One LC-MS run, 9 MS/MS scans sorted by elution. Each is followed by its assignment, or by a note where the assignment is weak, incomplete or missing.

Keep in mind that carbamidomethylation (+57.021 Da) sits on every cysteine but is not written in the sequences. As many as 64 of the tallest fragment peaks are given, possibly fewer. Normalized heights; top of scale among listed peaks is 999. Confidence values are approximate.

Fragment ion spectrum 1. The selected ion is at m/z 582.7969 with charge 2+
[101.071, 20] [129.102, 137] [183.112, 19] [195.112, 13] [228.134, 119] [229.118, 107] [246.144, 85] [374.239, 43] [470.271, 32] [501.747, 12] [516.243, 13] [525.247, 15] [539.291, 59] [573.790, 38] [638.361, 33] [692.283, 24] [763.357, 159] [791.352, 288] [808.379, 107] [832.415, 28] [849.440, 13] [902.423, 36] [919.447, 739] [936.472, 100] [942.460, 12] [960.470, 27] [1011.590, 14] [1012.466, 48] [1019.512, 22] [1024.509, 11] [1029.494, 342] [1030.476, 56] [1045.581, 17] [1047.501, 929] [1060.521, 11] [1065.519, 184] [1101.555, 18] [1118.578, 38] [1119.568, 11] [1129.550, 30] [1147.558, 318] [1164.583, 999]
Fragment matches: no ion series assigned
Call: unassigned

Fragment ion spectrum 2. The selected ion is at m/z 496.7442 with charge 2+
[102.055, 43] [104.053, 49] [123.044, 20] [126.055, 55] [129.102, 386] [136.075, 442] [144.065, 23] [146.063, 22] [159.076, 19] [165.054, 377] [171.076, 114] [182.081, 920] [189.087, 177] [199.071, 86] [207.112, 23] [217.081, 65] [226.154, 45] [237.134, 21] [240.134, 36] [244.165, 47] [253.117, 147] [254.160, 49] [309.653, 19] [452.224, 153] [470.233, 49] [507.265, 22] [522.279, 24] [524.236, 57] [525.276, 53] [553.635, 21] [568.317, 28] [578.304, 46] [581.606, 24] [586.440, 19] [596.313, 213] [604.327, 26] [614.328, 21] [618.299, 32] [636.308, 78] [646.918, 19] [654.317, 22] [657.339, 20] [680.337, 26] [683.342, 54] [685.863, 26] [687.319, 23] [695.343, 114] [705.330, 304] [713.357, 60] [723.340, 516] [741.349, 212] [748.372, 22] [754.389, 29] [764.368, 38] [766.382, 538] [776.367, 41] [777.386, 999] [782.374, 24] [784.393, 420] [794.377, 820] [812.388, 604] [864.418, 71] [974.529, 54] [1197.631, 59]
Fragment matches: no ion series assigned
Call: no peptide assigned

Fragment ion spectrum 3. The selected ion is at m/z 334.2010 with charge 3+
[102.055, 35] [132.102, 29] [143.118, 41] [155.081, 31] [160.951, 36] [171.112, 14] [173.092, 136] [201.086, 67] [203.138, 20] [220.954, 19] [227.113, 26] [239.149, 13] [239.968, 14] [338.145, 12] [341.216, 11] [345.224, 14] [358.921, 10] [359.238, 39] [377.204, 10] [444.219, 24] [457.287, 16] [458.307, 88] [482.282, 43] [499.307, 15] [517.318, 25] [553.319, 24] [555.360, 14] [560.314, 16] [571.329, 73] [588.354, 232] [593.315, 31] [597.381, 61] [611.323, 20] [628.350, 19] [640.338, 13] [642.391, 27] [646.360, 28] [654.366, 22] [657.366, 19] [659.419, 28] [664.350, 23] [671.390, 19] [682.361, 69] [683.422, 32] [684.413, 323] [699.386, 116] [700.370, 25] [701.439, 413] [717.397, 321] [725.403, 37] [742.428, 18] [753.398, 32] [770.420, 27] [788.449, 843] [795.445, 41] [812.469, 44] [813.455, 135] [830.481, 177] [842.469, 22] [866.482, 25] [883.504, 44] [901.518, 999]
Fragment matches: a2 143.12 | b2 171.11 | b4 341.22 | b6-H2O 553.32 | b6 571.33 | b7 628.35 | a8 671.39 | b8 699.39 | a9 742.43 | b9 770.42 | y9 830.48 | b10 883.50 | y10 901.52
Call: VAAVVMGAAIV
How sure: 0.98
Alternative assignments: none
Precursor error: +2.5 ppm
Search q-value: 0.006

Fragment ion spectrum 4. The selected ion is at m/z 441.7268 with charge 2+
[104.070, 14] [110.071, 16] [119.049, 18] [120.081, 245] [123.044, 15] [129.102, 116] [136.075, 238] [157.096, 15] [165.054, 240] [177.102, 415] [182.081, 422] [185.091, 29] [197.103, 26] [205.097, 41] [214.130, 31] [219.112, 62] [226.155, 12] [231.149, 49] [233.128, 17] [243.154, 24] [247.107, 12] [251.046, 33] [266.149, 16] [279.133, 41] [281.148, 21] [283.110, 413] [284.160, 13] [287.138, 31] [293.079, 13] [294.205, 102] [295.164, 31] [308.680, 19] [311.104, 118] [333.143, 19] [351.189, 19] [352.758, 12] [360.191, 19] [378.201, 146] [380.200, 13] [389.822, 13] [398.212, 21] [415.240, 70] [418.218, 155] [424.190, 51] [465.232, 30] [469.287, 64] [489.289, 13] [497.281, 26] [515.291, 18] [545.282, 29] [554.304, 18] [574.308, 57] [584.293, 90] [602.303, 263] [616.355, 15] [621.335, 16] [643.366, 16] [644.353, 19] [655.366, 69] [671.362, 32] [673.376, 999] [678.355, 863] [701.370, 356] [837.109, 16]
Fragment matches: imm(F) 120.08 | imm(Y) 136.08 | int PS-CO 157.10 | a2 177.10 | y1 182.08 | int PS 185.09 | b2 205.10 | int GR 214.13 | int PSV-H2O 266.15 | y2 281.15 | int PSV 284.16 | b7²⁺ 351.19 | int GRPS 398.21 | b4 418.22 | y4 465.23 | a6 574.31 | b6-H2O 584.29 | b6 602.30 | y5 621.34 | a7 673.38 | y6 678.36 | b7 701.37
Call: GFGRPSVY
How sure: 0.90
Alternative assignments: none
Precursor error: -0.6 ppm
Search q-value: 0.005

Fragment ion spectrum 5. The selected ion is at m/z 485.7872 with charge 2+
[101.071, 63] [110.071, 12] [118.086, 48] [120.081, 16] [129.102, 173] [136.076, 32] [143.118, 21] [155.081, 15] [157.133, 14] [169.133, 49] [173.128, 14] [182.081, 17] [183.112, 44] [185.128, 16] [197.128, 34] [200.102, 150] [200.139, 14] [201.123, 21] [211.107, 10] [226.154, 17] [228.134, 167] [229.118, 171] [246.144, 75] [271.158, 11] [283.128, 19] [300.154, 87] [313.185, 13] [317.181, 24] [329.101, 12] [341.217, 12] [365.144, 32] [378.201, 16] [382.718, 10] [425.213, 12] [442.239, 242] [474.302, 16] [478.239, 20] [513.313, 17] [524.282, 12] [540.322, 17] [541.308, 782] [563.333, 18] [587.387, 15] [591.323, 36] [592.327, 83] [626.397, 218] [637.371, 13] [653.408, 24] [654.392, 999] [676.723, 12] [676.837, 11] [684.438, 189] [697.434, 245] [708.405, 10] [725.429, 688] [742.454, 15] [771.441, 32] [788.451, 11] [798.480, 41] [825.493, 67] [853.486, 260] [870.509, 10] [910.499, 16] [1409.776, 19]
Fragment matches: no ion series assigned
Call: no peptide assigned
Seems to contain ions of: RVADVIAQV [z=2] - y1 118.09 | y2 246.14 | y3 317.18 | b4 442.24 | b5 541.31 | b6 654.39 | b7 725.43 | b8 853.49

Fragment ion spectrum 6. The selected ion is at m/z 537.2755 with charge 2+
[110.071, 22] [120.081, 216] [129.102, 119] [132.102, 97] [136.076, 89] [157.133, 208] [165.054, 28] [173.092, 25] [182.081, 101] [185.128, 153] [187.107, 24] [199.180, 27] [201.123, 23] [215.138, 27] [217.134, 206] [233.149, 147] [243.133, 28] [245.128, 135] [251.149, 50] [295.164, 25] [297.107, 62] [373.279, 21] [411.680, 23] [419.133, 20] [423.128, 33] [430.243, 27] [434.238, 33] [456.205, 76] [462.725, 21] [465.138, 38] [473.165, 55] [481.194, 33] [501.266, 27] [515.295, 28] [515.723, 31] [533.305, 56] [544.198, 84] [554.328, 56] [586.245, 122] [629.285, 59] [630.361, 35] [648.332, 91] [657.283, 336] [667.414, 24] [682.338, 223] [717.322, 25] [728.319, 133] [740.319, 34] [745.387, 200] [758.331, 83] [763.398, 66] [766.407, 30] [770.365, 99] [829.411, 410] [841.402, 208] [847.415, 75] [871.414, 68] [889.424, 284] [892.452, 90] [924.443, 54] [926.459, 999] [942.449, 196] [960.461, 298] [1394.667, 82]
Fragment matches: no ion series assigned
Call: unknown

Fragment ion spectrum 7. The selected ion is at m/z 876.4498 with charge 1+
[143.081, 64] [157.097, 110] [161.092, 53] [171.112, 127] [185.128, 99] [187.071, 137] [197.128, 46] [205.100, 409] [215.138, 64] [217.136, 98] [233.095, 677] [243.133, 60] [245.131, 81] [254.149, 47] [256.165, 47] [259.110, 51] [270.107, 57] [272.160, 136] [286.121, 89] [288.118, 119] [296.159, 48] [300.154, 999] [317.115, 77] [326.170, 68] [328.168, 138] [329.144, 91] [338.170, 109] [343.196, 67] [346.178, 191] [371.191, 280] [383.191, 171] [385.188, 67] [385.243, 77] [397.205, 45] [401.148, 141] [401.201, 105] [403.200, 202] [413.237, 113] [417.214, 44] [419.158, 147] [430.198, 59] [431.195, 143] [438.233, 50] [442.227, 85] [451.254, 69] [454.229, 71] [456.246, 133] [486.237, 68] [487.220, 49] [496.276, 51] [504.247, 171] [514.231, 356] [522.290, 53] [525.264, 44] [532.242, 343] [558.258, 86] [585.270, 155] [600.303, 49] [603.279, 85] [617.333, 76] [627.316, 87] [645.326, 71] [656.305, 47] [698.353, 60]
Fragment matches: y2-H2O 143.08 | y2 161.09 | a2 205.10 | b2 233.10 | int IAA 256.17 | int IGE 300.15 | b3 346.18 | int GEIA 371.19 | b4-H2O 385.19 | b4 403.20 | int IGEI 413.24 | int MIGE 431.20 | y5-H2O 456.25 | a5 504.25 | b5-H2O 514.23 | b5 532.24 | a6 617.33 | b6-H2O 627.32 | b6 645.33 | b7-H2O 698.35
Call: TMIGEIAAA
How sure: 0.50
Alternative assignments: MTIGELAAA (0.40)

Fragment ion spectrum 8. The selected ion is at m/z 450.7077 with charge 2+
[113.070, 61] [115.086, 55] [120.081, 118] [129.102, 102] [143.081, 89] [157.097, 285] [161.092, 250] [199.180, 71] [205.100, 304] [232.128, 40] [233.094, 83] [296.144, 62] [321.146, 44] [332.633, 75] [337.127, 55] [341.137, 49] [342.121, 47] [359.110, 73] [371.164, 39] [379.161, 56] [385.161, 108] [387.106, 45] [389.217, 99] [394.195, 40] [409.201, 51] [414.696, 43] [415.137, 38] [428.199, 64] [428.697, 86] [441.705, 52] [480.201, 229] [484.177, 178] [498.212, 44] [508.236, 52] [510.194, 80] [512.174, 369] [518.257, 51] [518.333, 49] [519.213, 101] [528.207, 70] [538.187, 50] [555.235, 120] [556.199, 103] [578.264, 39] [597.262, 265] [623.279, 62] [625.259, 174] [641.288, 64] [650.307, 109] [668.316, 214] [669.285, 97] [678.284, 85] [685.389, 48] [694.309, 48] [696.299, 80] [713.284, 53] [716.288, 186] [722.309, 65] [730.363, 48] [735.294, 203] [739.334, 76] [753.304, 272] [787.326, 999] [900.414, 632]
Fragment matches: no ion series assigned
Call: no reliable match

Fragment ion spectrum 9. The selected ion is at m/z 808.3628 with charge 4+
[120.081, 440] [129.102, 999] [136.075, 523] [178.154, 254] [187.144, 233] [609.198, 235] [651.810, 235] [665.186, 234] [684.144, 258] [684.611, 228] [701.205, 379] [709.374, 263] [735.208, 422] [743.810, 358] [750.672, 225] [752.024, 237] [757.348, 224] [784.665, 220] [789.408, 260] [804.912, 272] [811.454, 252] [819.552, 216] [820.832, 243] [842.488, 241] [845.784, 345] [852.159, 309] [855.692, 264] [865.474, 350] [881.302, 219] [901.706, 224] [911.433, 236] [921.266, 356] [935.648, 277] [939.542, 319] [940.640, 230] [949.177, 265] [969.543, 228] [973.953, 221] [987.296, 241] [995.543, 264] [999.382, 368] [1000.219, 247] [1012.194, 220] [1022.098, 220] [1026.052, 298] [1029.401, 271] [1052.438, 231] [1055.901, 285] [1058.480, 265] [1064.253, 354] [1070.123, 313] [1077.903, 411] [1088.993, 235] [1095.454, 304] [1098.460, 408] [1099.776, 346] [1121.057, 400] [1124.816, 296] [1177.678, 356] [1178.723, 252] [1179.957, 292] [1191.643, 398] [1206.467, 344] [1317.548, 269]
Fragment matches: no ion series assigned
Call: unassigned

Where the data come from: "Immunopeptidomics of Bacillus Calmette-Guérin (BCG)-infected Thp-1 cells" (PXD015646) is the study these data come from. Conditions of this sample: organism: Homo sapiens infected with Mycobacterium bovis BCG; strain: THP-1; material: macrophage-like cells (PMA-differentiated); treatment: infection with BCG-GFP; extract: HLA class I-bound peptides (W6/32 immunoprecipitation); fraction: pooled odd HPLC fractions. No protease digestion was performed before the peptides were measured. Source instrument: Orbitrap Fusion Lumos.